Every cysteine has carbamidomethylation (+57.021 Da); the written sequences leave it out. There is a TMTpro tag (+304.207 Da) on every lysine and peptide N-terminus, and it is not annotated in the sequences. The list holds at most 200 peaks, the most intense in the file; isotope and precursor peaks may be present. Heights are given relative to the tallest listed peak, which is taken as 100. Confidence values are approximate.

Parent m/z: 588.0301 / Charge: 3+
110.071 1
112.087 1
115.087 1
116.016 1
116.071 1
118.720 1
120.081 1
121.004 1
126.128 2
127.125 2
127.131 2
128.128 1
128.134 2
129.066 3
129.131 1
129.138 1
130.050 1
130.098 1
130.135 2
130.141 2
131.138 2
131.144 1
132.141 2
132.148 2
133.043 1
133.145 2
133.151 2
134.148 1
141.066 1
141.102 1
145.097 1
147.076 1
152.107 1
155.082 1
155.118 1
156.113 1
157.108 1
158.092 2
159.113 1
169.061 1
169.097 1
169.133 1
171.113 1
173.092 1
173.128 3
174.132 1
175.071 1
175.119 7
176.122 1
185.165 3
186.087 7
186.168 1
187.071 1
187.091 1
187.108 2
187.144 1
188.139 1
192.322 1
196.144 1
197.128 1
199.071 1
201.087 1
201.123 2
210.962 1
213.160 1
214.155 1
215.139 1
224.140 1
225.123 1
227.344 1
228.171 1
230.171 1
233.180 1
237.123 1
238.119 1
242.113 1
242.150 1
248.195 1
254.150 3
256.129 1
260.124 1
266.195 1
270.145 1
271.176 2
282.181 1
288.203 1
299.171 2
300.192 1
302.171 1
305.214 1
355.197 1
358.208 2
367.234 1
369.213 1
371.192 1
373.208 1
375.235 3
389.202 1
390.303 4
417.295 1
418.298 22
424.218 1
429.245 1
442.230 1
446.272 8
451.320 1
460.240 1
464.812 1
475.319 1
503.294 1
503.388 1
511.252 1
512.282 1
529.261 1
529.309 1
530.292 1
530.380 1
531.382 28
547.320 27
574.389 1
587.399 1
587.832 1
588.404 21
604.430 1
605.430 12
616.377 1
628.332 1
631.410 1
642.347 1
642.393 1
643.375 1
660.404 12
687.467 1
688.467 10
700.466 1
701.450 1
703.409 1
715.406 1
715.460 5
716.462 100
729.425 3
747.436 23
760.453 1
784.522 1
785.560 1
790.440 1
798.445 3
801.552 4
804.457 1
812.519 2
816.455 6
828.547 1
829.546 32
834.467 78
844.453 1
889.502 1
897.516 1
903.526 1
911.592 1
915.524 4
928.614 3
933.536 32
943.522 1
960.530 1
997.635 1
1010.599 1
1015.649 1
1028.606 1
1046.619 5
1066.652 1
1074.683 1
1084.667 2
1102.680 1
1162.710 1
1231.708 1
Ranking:
1. LIGQIVSSITASLR [99%]
PTMs: only the fixed ones
Precursor error: -0.0 ppm
Bond coverage: 12 of 13
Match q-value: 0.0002
Precursor neutral mass: 1761.068 Da
Explained peaks: imm. R-NH3 = 112.087, tag reporter = 126.128, tag reporter = 127.125, tag reporter = 127.131, tag reporter = 128.128, tag reporter = 128.134, tag reporter = 129.131, tag reporter = 129.138, tag reporter = 130.135, tag reporter = 130.141, tag reporter = 131.138, tag reporter = 131.144, tag reporter = 132.141, tag reporter = 132.148, tag reporter = 133.145, tag reporter = 133.151, tag reporter = 134.148, int. TA-CO = 145.097, int. SS-CO = 147.076, int. TA-H2O = 155.082, y1-H2O = 157.108, y1-NH3 = 158.092, int. VS-CO = 159.113, int. VS-H2O = 169.097, int. IG = 171.113, int. TA = 173.092, int. SI-CO = 173.128, int. SI-CO isotope = 174.132, int. SS = 175.071, y1 = 175.119, y1 isotope = 176.122, int. IV-CO = 185.165, int. GQ = 186.087, int. IV-CO isotope = 186.168, int. GQ isotope = 187.091, int. VS = 187.108, int. IT-CO = 187.144, int. IT-H2O = 197.128, int. SI = 201.123, int. IV = 213.160, int. QI-CO = 214.155, int. IT = 215.139, int. TAS-H2O = 242.113, int. QI = 242.150, int. TAS = 260.124, y2-NH3 = 271.176, int. IVS-H2O = 282.181, y2 = 288.203, int. IGQ = 299.171, int. IVS = 300.192, int. SIT = 302.171, cleaved tag = 305.214, y3-NH3 = 358.208, int. SITA = 373.208, y3 = 375.235, int. SSIT = 389.202, a1 = 390.303, b1 = 418.298, y4-NH3 = 429.245, y4 = 446.272, a2 = 503.388, y5-H2O = 529.309, y5-NH3 = 530.292, b2 = 531.382, y5 = 547.320, y6-H2O = 642.393, y6-NH3 = 643.375, y6 = 660.404, a4 = 688.467, b4 = 716.462, y7-H2O = 729.425, y7 = 747.436, a5 = 801.552, b5-NH3 = 812.519, y8-H2O = 816.455, b5 = 829.546, y8 = 834.467, b6-NH3 = 911.592, y9-H2O = 915.524, b6 = 928.614, y9 = 933.536, b7-H2O = 997.635, b7 = 1015.649, y10-H2O = 1028.606, y10 = 1046.619, a8 = 1074.683, b8-H2O = 1084.667, b8 = 1102.680, y12 = 1231.708

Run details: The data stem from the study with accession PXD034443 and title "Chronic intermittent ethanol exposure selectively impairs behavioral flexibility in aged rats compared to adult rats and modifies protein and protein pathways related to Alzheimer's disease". The sample originates from Rattus norvegicus. Experimental condition: material: hippocampus; time: young adult (8 weeks old at start); tmt mix: ethanol gavage and water gavage rats; fraction: 24. Peptides were generated by digestion with trypsin. Acquisition was done on Q Exactive HF.